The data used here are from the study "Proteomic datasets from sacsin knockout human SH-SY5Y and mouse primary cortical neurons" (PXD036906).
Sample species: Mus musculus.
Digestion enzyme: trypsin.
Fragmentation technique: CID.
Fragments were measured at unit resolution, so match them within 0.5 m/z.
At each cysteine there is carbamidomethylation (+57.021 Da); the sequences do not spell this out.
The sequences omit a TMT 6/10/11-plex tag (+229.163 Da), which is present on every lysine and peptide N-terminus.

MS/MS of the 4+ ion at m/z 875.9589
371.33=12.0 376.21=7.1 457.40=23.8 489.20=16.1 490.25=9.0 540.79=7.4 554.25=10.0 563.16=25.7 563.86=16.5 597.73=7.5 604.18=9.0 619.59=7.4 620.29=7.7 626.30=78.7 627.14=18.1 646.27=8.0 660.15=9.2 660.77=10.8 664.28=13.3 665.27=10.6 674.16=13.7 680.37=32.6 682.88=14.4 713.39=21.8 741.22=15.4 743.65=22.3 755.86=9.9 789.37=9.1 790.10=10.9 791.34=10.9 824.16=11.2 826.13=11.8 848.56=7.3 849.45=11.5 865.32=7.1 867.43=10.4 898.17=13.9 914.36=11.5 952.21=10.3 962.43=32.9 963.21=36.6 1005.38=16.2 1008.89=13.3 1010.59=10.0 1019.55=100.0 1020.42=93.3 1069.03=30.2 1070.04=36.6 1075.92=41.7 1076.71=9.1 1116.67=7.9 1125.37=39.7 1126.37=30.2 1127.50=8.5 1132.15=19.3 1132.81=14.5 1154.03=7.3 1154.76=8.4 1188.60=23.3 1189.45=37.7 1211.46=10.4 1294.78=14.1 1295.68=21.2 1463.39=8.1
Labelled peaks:
376.21	y1
489.20	y2
604.18	y3
741.22	y4
371.33	y4++
457.40	y6++
1125.37	y8
563.16	y8++
620.29	y9++
789.37	y12++
865.32	y13++
914.36	y14++
1019.55	y16++
1069.03	y17++
1154.03	y19++
1211.46	y20++
664.28	b4
824.16	b5
952.21	b6
540.79	b7++
597.73	b8++
626.30	b9++
682.88	b10++
962.43	b15++
1075.92	b17++
1132.15	b18++
1188.60	b19++
1294.78	b21++
1116.67	y18-H2O++
646.27	b4-H2O
1126.37	y8 M+1
Ranked matches:
#1 YASICQQNGIVPIVEPEILPDGDHDLK + a sodium ion in place of a proton (+21.982 Da) (site open), 0.90
Precursor neutral mass: 3499.806 Da